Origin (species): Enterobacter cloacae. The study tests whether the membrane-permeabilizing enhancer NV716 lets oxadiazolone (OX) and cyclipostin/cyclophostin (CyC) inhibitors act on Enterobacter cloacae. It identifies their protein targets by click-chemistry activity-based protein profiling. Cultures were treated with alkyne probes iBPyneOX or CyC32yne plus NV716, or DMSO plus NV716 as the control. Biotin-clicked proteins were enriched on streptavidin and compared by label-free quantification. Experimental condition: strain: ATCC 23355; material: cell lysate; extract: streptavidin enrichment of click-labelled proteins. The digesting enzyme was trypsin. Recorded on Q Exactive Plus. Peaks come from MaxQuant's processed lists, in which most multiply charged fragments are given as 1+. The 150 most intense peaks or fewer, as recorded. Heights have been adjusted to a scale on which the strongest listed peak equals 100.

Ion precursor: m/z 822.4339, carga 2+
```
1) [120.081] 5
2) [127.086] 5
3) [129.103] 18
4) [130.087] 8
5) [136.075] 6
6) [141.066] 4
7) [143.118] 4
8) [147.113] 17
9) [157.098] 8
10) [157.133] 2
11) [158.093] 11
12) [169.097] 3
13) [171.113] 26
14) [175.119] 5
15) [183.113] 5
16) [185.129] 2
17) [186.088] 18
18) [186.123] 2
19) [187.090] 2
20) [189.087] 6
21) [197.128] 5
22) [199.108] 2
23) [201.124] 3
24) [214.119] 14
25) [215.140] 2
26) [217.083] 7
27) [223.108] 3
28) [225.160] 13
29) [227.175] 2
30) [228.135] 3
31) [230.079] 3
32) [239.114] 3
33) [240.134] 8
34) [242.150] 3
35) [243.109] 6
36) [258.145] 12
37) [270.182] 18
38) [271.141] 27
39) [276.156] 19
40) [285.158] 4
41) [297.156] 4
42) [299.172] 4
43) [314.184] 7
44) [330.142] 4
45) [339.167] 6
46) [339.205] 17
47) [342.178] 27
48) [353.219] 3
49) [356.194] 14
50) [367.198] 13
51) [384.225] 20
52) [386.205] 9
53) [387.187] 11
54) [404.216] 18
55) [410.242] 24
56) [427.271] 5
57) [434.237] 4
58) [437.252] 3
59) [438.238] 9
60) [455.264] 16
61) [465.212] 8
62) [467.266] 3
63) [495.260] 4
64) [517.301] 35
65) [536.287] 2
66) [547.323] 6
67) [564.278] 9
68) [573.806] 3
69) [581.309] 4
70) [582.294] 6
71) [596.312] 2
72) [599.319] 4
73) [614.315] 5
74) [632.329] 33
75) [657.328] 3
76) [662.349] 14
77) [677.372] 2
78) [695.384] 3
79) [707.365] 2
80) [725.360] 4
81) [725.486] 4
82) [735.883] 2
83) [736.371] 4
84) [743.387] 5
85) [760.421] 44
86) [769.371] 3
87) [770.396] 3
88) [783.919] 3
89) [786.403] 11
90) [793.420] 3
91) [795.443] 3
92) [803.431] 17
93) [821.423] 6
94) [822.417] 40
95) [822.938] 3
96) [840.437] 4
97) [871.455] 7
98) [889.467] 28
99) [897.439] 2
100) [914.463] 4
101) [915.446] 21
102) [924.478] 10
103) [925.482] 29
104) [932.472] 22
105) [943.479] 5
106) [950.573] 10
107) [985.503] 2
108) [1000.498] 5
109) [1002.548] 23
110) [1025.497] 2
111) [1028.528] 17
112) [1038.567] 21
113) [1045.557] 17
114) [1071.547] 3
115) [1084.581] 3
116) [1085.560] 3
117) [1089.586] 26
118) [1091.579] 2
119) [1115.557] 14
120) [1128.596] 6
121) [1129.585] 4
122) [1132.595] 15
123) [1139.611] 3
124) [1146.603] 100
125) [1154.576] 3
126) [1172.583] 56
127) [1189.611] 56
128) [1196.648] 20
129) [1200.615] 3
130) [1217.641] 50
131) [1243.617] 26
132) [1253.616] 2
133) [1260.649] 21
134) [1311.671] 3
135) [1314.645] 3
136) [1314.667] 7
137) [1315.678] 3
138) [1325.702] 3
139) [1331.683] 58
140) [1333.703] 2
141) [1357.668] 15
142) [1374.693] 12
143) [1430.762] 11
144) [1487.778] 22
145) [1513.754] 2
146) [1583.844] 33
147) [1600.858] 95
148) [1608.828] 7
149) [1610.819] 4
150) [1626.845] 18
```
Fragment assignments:
129.103  y1-H2O
130.087  y1-NH3
143.118  a2
147.113  y1
171.113  b2
243.109  int. NAG
258.145  y2-H2O
270.182  b3
271.141  int. GVN
276.156  y2
285.158  int. VNA
330.142  int. NAGS
342.178  int. GVNA
367.198  b4-NH3
384.225  b4
386.205  y3-H2O
387.187  y3-NH3
404.216  y3
427.271  a5
437.252  b5-H2O
438.238  b5-NH3
455.264  b5
495.260  b6-NH3
517.301  y4
581.309  b7-H2O
582.294  b7-NH3
599.319  b7
614.315  y5-H2O
632.329  y5
786.403  y6-NH3
803.431  y6
914.463  y7-H2O
915.446  y7-NH3
932.472  y7
1028.528  y8-NH3
1045.557  y8
1115.557  y9-NH3
1132.595  y9
1172.583  y10-NH3
1189.611  y10
1243.617  y11-NH3
1260.649  y11
1357.668  y12-NH3
1374.693  y12
1513.754  y14-NH3
Shortlist:
- IGVNAGSLEK[Carbamyl]DLQEK [probable]
Mods: carbamylation on K10 | Chemical formula: C69H118N20O26 | Monoisotopic mass: 1642.8526 Da | Precursor error: +0.4 ppm | Matched intensity: 40% | Bonds covered: 13 of 14 | Residues whose order the peaks leave open: I1-G2